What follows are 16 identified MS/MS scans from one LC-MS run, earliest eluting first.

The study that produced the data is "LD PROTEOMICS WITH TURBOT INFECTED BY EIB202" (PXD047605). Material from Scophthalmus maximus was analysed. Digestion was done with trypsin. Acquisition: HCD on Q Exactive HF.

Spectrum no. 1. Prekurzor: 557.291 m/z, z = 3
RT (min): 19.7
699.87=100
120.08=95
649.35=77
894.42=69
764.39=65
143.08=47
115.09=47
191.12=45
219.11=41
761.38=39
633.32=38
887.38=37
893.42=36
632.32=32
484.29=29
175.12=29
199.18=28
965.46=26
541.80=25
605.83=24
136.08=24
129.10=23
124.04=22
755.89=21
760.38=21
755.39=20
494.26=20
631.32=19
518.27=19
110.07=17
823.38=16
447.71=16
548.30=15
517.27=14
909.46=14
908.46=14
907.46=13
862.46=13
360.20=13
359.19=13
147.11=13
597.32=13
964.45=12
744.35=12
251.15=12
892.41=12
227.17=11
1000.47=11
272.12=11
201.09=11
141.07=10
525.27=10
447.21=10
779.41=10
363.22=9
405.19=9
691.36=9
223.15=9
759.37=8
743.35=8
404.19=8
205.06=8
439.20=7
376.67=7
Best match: AAETSQDIESLRPPR (99%)
Annotation: 115.09 is a2, 143.08 is b2, 175.12 is y1, 272.12 is b3, 363.22 is y6²⁺, 484.29 is y8²⁺, 541.80 is y9²⁺, 597.32 is y10-NH3²⁺, 605.83 is y10²⁺, 649.35 is y11²⁺, 691.36 is y12-NH3²⁺, 699.87 is y12²⁺, 755.39 is y13-H2O²⁺, 755.89 is y13-NH3²⁺, 764.39 is y13²⁺

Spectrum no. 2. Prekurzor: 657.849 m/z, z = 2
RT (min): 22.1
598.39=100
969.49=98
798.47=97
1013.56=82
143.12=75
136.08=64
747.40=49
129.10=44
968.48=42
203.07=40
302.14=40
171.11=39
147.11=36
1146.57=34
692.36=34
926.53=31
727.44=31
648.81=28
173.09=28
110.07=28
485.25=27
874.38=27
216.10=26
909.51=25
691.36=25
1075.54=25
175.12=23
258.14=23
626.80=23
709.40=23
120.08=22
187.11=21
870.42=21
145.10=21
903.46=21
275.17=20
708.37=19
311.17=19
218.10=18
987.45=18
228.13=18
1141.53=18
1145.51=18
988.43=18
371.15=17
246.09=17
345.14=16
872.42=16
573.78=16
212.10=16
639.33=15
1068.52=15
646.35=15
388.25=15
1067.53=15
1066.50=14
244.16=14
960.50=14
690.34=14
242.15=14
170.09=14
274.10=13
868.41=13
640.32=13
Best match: SDVSQAEPLLQK (99%)
Annotation: 129.10 is y1-H2O, 147.11 is y1, 203.07 is b2, 258.14 is y2-NH3, 275.17 is y2, 302.14 is b3, 371.15 is b4-H2O, 388.25 is y3, 598.39 is y5, 727.44 is y6, 798.47 is y7, 909.51 is y8-NH3, 926.53 is y8, 1013.56 is y9

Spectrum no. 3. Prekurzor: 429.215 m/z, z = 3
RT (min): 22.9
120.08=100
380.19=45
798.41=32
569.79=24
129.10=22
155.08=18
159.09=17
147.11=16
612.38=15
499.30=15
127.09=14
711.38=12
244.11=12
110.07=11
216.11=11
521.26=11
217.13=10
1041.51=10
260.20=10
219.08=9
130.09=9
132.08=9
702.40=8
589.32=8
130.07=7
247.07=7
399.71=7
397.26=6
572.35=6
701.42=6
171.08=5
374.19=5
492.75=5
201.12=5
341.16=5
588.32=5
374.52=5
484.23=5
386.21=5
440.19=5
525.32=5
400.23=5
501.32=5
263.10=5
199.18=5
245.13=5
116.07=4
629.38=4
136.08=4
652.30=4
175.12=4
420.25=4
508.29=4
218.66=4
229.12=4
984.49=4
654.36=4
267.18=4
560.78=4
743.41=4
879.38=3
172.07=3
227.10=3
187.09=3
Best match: FPGWSGEQHLK (99%)
Annotation: 110.07 is H immonium, 120.08 is F immonium, 127.09 is int(PG-CO), 129.10 is y1-H2O, 130.09 is y1-NH3, 147.11 is y1, 155.08 is int(PG), 159.09 is W immonium, 216.11 is int(GW-CO), 217.13 is a2, 244.11 is int(GW), 245.13 is b2, 260.20 is y2, 341.16 is int(PGW), 380.19 is y10³⁺, 397.26 is y3, 399.71 is y7²⁺, 484.23 is y8-NH3²⁺, 492.75 is y8²⁺, 508.29 is y4-NH3, 521.26 is y9²⁺, 525.32 is y4, 560.78 is y10-H2O²⁺, 569.79 is y10²⁺, 654.36 is y5, 711.38 is y6, 798.41 is y7, 984.49 is y8, 1041.51 is y9

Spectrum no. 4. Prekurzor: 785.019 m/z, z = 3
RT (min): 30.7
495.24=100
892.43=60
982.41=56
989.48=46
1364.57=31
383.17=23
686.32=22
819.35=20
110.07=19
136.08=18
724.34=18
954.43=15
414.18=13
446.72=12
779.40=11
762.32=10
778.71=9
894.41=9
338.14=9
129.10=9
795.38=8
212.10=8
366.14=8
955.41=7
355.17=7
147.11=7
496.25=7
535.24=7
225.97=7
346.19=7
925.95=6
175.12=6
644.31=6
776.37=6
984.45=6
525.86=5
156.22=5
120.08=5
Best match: [Acetyl]-SFHYGQGYPGGGNPPAGASYGGGR (90%)
Annotation: 110.07 is H immonium, 120.08 is F immonium, 136.08 is Y immonium, 175.12 is y1, 212.10 is int(NP), 346.19 is y4, 383.17 is int(PGGGN), 414.18 is b3, 446.72 is y10²⁺, 495.24 is y11²⁺, 686.32 is y16²⁺, 724.34 is y8, 762.32 is b6, 795.38 is y9, 819.35 is b7, 892.43 is y10, 982.41 is b8, 989.48 is y11, 1364.57 is b13

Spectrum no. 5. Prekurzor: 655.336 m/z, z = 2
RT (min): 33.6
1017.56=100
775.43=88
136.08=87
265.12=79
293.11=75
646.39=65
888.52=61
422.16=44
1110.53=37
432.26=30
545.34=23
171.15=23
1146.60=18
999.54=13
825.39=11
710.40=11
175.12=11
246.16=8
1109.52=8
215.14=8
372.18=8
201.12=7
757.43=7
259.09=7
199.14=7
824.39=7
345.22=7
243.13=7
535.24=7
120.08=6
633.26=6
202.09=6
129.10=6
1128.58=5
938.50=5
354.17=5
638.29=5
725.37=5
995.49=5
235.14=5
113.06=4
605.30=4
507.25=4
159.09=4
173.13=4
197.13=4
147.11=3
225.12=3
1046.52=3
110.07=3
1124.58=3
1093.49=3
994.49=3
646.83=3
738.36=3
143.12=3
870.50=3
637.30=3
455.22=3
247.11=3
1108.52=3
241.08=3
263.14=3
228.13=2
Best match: YEELETLSVAR (99%)
Annotation: 136.08 is Y immonium, 173.13 is int(LS-CO), 175.12 is y1, 197.13 is int(TL-H2O), 201.12 is int(LS), 215.14 is int(TL), 225.12 is int(EL-H2O), 241.08 is int(EE-H2O), 243.13 is int(EL), 246.16 is y2, 259.09 is int(EE), 265.12 is a2, 293.11 is b2, 345.22 is y3, 354.17 is int(EEL-H2O), 372.18 is int(EEL), 422.16 is b3, 432.26 is y4, 535.24 is b4, 545.34 is y5, 646.39 is y6, 646.83 is precursor-NH3²⁺, 757.43 is y7-H2O, 775.43 is y7, 870.50 is y8-H2O, 888.52 is y8, 999.54 is y9-H2O, 1017.56 is y9, 1128.58 is y10-H2O, 1146.60 is y10

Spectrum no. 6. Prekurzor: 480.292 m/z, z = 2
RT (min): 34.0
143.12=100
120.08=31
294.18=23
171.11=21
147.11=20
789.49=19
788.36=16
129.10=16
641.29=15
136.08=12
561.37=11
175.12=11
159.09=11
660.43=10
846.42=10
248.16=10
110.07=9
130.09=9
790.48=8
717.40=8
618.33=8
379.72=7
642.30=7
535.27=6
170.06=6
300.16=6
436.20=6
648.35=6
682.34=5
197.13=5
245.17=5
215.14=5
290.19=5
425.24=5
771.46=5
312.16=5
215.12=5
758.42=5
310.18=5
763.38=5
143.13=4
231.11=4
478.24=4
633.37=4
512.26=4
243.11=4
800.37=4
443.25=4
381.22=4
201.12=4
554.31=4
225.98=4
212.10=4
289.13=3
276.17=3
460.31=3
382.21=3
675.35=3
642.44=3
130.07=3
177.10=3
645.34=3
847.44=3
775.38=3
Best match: GLEVTLVTK (99%)
Annotation: 129.10 is y1-H2O, 130.09 is y1-NH3, 143.12 is a2, 147.11 is y1, 171.11 is b2, 248.16 is y2, 300.16 is b3, 381.22 is b4-H2O, 443.25 is int(LEVT), 460.31 is y4, 561.37 is y5, 660.43 is y6, 771.46 is y7-H2O, 789.49 is y7

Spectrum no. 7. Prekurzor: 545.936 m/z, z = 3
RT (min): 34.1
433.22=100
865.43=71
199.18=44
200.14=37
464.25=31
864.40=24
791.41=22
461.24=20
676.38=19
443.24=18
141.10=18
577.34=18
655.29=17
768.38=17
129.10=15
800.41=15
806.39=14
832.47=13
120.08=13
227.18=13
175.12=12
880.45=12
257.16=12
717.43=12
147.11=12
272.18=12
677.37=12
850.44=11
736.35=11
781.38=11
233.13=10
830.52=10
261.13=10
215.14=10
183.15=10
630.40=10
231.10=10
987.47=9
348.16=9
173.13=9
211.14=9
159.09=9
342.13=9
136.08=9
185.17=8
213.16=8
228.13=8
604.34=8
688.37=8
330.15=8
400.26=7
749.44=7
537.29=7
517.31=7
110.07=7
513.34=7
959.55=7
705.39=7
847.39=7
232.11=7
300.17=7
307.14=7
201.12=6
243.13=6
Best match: IM[Oxidation]SIPEDEQIGM[Oxidation]LK (99%)
Annotation: 129.10 is y1-H2O, 147.11 is y1, 233.13 is a2, 261.13 is b2, 330.15 is b3-H2O, 348.16 is b3, 443.24 is b4-H2O, 461.24 is b4, 464.25 is y4, 513.34 is y5-CH4SO, 577.34 is y5, 688.37 is y6-NH3, 705.39 is y6

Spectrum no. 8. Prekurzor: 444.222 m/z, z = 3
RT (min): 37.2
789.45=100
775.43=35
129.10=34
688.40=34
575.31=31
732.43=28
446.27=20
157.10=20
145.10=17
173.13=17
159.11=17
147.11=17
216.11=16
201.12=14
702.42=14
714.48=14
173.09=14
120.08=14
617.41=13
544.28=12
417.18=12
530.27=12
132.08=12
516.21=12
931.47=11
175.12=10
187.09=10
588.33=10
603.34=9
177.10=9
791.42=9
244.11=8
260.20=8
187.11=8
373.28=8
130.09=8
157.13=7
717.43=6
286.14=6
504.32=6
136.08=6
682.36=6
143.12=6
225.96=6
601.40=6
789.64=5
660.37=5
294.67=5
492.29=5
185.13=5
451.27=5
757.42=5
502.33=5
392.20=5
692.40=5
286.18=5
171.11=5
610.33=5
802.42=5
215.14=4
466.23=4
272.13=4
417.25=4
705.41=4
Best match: GWGVEDVHLYR (90%)
Annotation: 136.08 is Y immonium, 175.12 is y1, 216.11 is a2, 244.11 is b2, 294.67 is y4²⁺, 451.27 is y3, 466.23 is y7²⁺, 544.28 is y9²⁺, 588.33 is y4, 802.42 is y6, 931.47 is y7

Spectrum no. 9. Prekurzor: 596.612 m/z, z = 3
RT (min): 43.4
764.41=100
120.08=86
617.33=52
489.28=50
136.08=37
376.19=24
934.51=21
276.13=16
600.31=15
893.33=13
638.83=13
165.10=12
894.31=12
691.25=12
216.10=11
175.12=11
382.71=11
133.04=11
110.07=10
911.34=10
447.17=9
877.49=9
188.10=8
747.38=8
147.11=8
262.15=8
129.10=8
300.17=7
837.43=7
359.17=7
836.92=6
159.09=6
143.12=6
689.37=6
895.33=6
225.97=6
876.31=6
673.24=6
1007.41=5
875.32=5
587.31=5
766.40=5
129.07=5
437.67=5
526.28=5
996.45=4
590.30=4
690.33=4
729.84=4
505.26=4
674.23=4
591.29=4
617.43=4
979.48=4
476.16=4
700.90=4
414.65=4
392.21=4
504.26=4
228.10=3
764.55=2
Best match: NTDGSTDYGIFQINSR (99%)
Annotation: 120.08 is F immonium, 136.08 is Y immonium, 175.12 is y1, 188.10 is a2, 216.10 is b2, 262.15 is y2, 276.13 is int(FQ), 300.17 is y5-H2O²⁺, 359.17 is y3-NH3, 376.19 is y3, 382.71 is y6²⁺, 489.28 is y4, 600.31 is y5-NH3, 617.33 is y5, 673.24 is b7-H2O, 674.23 is b7-NH3, 691.25 is b7, 747.38 is y6-NH3, 764.41 is y6, 877.49 is y7, 893.33 is b9-H2O, 894.31 is b9-NH3, 911.34 is b9, 934.51 is y8

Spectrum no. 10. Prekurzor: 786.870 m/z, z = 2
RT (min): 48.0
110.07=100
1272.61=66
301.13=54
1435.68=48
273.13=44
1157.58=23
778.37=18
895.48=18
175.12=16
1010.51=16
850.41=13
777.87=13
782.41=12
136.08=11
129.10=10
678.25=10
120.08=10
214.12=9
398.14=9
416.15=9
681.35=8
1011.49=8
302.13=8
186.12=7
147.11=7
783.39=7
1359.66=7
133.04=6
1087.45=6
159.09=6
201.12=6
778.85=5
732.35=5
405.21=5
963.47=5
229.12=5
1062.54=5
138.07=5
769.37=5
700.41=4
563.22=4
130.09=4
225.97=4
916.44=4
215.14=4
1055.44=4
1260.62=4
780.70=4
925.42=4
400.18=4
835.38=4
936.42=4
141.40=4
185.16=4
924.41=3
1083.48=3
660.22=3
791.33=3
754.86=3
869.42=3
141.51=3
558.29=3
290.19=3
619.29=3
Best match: HYDFDLTYITER (99%)
Annotation: 110.07 is H immonium, 120.08 is F immonium, 136.08 is Y immonium, 175.12 is y1, 201.12 is int(DL-CO), 215.14 is int(LT), 229.12 is int(DL), 273.13 is a2, 301.13 is b2, 398.14 is b3-H2O, 405.21 is y3, 416.15 is b3, 563.22 is b4, 678.25 is b5, 681.35 is y5, 777.87 is precursor-H2O²⁺, 778.37 is precursor-NH3²⁺, 782.41 is y6, 791.33 is b6, 895.48 is y7, 1010.51 is y8, 1055.44 is b8, 1157.58 is y9, 1272.61 is y10, 1435.68 is y11

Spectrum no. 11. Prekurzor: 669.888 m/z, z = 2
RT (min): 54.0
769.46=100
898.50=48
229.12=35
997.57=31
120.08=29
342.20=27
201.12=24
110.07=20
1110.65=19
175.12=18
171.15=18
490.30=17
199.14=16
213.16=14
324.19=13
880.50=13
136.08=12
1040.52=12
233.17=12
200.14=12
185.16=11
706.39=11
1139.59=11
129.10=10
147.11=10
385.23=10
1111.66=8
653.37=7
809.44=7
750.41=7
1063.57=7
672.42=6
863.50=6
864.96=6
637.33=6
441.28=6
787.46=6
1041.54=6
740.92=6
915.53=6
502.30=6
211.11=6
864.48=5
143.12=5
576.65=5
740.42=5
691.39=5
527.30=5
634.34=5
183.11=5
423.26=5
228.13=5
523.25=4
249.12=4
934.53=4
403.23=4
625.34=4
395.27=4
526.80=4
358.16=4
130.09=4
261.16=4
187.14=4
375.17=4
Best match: EVLVEPGLVLDR (99%)
Annotation: 175.12 is y1, 185.16 is int(VL-CO), 201.12 is a2, 211.11 is b2-H2O, 213.16 is int(VL), 229.12 is b2, 324.19 is b3-H2O, 342.20 is b3, 385.23 is y7²⁺, 403.23 is y3, 423.26 is b4-H2O, 769.46 is y7, 880.50 is y8-H2O, 898.50 is y8, 997.57 is y9, 1110.65 is y10
Probably co-isolated: FEEALLLEYGR (2+, m/z 670.35): 637.33 is y5, 750.41 is y6, 863.50 is y7, 934.53 is y8

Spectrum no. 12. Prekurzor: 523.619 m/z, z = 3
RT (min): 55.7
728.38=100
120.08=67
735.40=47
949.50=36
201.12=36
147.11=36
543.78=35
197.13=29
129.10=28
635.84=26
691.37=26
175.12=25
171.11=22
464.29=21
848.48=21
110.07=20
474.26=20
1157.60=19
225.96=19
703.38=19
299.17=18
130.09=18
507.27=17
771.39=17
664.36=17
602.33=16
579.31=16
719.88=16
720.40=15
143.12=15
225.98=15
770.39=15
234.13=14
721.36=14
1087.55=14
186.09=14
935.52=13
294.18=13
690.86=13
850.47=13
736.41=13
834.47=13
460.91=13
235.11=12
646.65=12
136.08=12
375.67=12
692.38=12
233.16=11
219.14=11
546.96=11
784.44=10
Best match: LGQLAHDVAAELGFK (99%)
Annotation: 110.07 is H immonium, 120.08 is F immonium, 129.10 is y1-H2O, 130.09 is y1-NH3, 143.12 is a2, 147.11 is y1, 171.11 is b2, 186.09 is int(GQ), 294.18 is y2, 299.17 is b3, 464.29 is y4, 543.78 is y10²⁺, 579.31 is y11²⁺, 635.84 is y12²⁺, 664.36 is y6, 690.86 is y13-H2O²⁺, 691.37 is y13-NH3²⁺, 719.88 is y14-NH3²⁺, 728.38 is y14²⁺, 735.40 is y7, 834.47 is y8, 949.50 is y9, 1087.55 is b11-H2O, 1157.60 is y11

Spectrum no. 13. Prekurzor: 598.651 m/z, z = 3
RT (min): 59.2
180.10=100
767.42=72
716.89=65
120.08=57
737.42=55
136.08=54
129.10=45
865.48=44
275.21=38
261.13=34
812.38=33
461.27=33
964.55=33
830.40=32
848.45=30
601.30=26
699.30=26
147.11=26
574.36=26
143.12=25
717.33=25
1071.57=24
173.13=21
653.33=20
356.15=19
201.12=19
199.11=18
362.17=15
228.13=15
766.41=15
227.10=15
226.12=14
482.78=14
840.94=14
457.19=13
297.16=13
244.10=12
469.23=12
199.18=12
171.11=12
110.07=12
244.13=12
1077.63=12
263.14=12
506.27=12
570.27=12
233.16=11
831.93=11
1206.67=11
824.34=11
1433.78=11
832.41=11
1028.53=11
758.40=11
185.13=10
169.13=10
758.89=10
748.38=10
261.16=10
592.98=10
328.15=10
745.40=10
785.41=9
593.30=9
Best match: LM[Oxidation]TPEEIVQYIADKK (99%)
Annotation: 129.10 is y1-H2O, 136.08 is Y immonium, 147.11 is y1, 171.11 is int(TP-CO), 185.13 is int(IA), 199.11 is int(TP), 227.10 is int(PE), 228.13 is int(VQ), 244.13 is int(DK), 261.13 is b2, 275.21 is y2, 328.15 is int(TPE), 356.15 is int(PEE), 362.17 is b3, 457.19 is int(TPEE), 461.27 is y4, 469.23 is int(PEEI), 482.78 is y8²⁺, 574.36 is y5, 699.30 is b6-H2O, 716.89 is y12²⁺, 737.42 is y6, 758.40 is y13-H2O²⁺, 758.89 is y13-NH3²⁺, 767.42 is y13²⁺, 812.38 is b7-H2O, 830.40 is b7, 831.93 is y14-H2O²⁺, 832.41 is y14-NH3²⁺, 840.94 is y14²⁺, 848.45 is y7-NH3, 865.48 is y7, 964.55 is y8, 1077.63 is y9, 1206.67 is y10

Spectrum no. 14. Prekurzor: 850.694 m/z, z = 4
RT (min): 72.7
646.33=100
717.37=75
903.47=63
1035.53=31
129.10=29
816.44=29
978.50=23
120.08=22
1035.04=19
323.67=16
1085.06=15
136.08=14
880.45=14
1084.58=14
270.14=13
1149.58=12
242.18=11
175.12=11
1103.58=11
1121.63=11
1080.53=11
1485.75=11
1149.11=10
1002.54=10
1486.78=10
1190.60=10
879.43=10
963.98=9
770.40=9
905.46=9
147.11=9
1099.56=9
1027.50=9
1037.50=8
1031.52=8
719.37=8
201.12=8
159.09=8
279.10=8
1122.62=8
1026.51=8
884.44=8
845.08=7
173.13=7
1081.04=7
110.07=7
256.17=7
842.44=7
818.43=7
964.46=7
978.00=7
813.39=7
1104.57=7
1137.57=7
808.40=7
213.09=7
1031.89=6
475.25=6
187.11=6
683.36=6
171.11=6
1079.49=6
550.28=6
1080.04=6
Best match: LKPPFPADVGVFGC[Carbamidomethyl]PTTVANVETVSVAPTIC[Carbamidomethyl]R (90%)
Annotation: 120.08 is F immonium, 171.11 is int(VA), 173.13 is int(TV-CO), 175.12 is y1, 187.11 is int(VS), 201.12 is int(TV), 242.18 is b2, 256.17 is int(VGV), 270.14 is int(APT), 323.67 is y5²⁺, 646.33 is y5, 717.37 is y6, 816.44 is y7, 842.44 is b16²⁺, 884.44 is b17-NH3²⁺, 903.47 is y8, 978.00 is b19²⁺, 1002.54 is y9, 1026.51 is b20-NH3²⁺, 1035.04 is b20²⁺, 1035.53 is b20²⁺ M+1, 1084.58 is b21²⁺, 1103.58 is y10, 1121.63 is b11, 1190.60 is b23-H2O²⁺, 1485.75 is b14

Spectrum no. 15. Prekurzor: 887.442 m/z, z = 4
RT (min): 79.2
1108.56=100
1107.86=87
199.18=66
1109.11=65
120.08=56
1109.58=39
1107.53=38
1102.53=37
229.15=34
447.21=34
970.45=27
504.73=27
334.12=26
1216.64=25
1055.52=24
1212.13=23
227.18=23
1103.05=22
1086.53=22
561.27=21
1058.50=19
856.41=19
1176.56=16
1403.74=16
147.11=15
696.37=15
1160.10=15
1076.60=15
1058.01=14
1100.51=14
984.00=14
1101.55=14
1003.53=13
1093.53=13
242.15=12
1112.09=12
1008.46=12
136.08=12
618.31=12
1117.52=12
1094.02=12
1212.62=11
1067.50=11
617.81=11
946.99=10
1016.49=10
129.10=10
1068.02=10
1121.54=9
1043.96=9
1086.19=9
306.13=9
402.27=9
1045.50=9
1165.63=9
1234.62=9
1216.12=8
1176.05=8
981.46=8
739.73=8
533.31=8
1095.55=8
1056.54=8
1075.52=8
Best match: LIPPFHQASNELLLM[Oxidation]VDHDATAFNC[Carbamidomethyl]YMAALK (90%)
Annotation: 120.08 is F immonium, 129.10 is y1-H2O, 136.08 is Y immonium, 147.11 is y1, 199.18 is a2, 227.18 is b2, 402.27 is y4, 533.31 is y5, 617.81 is b11²⁺, 618.31 is b11²⁺ M+1, 696.37 is y6, 856.41 is y7, 970.45 is y8, 1043.96 is y18²⁺, 1100.51 is y19²⁺, 1107.53 is y29³⁺, 1107.86 is y29³⁺ M+1, 1117.52 is y9, 1234.62 is b11

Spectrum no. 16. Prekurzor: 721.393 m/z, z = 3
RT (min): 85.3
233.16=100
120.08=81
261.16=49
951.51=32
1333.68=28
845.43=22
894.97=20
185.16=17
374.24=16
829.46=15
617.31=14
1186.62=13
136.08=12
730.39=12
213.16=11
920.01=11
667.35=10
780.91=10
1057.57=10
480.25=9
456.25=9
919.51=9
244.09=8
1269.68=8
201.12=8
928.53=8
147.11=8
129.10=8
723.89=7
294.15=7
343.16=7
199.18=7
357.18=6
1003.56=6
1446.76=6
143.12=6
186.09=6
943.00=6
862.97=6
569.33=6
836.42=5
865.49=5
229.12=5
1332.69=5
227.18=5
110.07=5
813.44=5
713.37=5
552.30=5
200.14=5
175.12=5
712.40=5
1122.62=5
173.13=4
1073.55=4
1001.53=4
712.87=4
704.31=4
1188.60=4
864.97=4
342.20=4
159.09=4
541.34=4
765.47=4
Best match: FILVENIFEEVVLHSVM[Oxidation]K (99%)
Annotation: 110.07 is H immonium, 120.08 is F immonium, 129.10 is y1-H2O, 147.11 is y1, 185.16 is int(LV-CO), 199.18 is int(IL-CO), 201.12 is int(VE-CO), 213.16 is int(LV), 227.18 is int(IL), 229.12 is int(VE), 233.16 is a2, 244.09 is int(EN), 261.16 is b2, 294.15 is y2, 342.20 is int(LVE), 343.16 is int(VEN), 357.18 is int(ENI), 374.24 is b3, 456.25 is int(LVEN), 480.25 is y4, 617.31 is y5, 667.35 is y11²⁺, 723.89 is y12²⁺, 730.39 is y6, 765.47 is y7-CH4SO, 780.91 is y13²⁺, 829.46 is y7, 836.42 is y14-H2O²⁺, 845.43 is y14²⁺, 862.97 is y15-CH4SO²⁺, 894.97 is y15²⁺, 919.51 is y16-CH4SO²⁺, 920.01 is y16-CH4SO²⁺ M+1, 928.53 is y8, 943.00 is y16-NH3²⁺, 951.51 is y16²⁺, 1057.57 is y9, 1122.62 is y10-CH4SO, 1186.62 is y10, 1269.68 is y11-CH4SO, 1446.76 is y12